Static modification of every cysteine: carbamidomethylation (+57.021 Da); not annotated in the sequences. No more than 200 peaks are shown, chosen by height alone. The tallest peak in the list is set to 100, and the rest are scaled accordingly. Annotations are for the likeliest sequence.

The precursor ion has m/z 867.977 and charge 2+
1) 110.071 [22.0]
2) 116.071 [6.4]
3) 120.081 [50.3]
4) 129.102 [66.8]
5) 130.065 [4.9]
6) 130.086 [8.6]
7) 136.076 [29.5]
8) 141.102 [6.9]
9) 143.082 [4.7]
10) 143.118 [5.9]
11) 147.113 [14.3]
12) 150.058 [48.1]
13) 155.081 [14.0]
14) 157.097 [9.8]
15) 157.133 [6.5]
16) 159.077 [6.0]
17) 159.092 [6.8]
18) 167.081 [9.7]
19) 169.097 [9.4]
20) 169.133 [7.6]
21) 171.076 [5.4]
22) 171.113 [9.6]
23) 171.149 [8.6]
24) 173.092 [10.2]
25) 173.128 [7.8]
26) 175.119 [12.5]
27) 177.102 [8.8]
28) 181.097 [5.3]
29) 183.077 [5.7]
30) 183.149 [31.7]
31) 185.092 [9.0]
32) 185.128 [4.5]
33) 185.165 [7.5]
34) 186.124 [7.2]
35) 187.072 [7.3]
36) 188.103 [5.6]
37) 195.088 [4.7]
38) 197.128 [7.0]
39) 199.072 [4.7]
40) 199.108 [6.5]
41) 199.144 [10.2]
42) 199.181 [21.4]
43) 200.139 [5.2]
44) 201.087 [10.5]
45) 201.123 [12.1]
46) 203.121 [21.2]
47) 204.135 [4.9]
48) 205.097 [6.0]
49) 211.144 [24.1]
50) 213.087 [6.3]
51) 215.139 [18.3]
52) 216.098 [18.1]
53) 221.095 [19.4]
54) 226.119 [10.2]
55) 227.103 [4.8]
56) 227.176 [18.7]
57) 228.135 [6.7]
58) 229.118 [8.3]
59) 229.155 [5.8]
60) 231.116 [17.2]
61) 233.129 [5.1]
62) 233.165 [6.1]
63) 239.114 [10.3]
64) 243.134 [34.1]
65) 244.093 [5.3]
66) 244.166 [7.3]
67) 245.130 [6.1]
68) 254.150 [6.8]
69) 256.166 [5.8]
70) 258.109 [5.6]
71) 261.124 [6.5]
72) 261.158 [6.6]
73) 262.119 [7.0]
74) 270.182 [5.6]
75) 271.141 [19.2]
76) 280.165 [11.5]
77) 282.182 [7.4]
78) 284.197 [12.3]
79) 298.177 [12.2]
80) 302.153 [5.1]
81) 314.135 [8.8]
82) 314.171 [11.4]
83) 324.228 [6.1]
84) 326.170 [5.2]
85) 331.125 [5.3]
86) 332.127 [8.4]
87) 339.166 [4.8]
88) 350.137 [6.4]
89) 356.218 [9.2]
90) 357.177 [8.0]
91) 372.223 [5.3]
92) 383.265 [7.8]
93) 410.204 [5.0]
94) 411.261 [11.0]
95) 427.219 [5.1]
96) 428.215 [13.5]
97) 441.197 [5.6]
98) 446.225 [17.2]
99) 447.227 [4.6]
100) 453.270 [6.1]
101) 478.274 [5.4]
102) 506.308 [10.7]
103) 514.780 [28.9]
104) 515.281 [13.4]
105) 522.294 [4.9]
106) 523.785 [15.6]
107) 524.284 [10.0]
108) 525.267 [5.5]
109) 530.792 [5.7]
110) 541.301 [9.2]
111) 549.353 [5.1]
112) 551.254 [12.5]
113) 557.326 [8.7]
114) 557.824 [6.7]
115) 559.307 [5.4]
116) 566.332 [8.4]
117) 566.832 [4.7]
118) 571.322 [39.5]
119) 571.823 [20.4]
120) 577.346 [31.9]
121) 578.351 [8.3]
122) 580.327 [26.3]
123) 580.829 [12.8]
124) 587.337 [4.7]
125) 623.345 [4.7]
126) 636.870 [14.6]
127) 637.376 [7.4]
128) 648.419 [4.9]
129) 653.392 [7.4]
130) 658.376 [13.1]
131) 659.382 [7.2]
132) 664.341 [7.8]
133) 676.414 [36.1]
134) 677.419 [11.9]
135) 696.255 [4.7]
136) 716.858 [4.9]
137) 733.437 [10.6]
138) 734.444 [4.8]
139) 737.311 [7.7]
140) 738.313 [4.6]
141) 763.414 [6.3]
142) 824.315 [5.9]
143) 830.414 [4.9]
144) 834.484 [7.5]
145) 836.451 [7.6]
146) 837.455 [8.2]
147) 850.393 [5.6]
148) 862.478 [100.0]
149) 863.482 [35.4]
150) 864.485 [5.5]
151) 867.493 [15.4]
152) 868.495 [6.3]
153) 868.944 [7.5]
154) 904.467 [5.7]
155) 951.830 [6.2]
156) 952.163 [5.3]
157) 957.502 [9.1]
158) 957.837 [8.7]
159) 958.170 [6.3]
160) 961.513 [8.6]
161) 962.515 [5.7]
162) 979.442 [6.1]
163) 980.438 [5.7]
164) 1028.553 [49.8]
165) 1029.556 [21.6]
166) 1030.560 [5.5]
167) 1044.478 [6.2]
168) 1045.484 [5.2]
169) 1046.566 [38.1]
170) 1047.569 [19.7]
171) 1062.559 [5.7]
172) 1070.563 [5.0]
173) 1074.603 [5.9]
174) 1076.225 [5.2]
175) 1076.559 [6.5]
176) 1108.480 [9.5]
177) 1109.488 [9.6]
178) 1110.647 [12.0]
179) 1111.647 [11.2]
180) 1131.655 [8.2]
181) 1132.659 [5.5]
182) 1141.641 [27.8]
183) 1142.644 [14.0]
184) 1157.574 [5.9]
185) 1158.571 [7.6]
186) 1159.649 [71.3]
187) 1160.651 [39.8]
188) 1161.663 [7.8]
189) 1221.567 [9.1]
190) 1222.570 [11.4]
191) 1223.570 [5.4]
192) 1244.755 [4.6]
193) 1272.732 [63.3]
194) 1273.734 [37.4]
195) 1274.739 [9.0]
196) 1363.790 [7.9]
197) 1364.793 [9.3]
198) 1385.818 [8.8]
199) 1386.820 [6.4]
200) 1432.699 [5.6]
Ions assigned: y1 +M = 150.058; y2 +A = 221.095; y3 +E = 350.137; b2 +VV = 199.144; b5 +IGH = 506.308; b6 +A = 577.346; b7 +V = 676.414; b8 +G = 733.437; b9 +E = 862.478; b11 +PS = 1046.566; b11 2+ = 523.785; b12 +L = 1159.649; b12 2+ = 580.327; b13 +L = 1272.732; b13 2+ = 636.870; b14 +I = 1385.818; y3-H2O = 332.127; b11-H2O = 1028.553; b11-H2O 2+ = 514.780; b12-H2O = 1141.641; b12-H2O 2+ = 571.322; a2 = 171.149; a6 = 549.353; a7 = 648.419; a9 = 834.484; a12 = 1131.655; int(VG-CO) = 129.102; int(IG-CO) = 143.118; int(VG) = 157.097; int(GE-CO) = 159.077; int(PS-H2O) = 167.081; int(IG) = 171.113; int(EA-CO) = 173.092; int(SL-CO) = 173.128; int(EA-H2O) = 183.077; int(PS) = 185.092; int(GE) = 187.072; int(GH) = 195.088; int(EP-CO) = 199.108; int(LL-CO) = 199.181; int(EA) = 201.087; int(SL) = 201.123; int(IE-CO) = 215.139; int(EP) = 227.103; int(LL) = 227.176; int(AVG) = 228.135; int(IE) = 243.134; int(VIG) = 270.182; int(PSL-H2O) = 280.165; int(PSL) = 298.177; int(EPS) = 314.135; int(IEA) = 314.171; int(LIE) = 356.218; int(AVGE) = 357.177; int(PSLL) = 411.261; int(EPSL) = 427.219; immonium H = 110.071; b11-H2O 2+ isotope = 515.281; b11 2+ isotope = 524.284; b12-H2O 2+ isotope = 571.823; b6 isotope = 578.351; b12 2+ isotope = 580.829; b13 2+ isotope = 637.376; b7 isotope = 677.419; b8 isotope = 734.444; b9 isotope = 863.482; b9 2nd isotope = 864.485; b11-H2O isotope = 1029.556; b11-H2O 2nd isotope = 1030.560; b11 isotope = 1047.569; a12 isotope = 1132.659; b12-H2O isotope = 1142.644; b12 isotope = 1160.651; b12 2nd isotope = 1161.663; b13 isotope = 1273.734; b13 2nd isotope = 1274.739; b14 isotope = 1386.820
Candidate sequences: {"VVIGHAVGEPSLLIEAM": "99%"}
Mods: none
Backbone bonds with an ion: 12 of 16
Peptide ends: one end was not made by the enzyme
Order taken from the database: I3-H5, P10-S11

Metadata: Digestion: trypsin. Mass spectrometer Orbitrap Exploris 480, fragmentation HCD.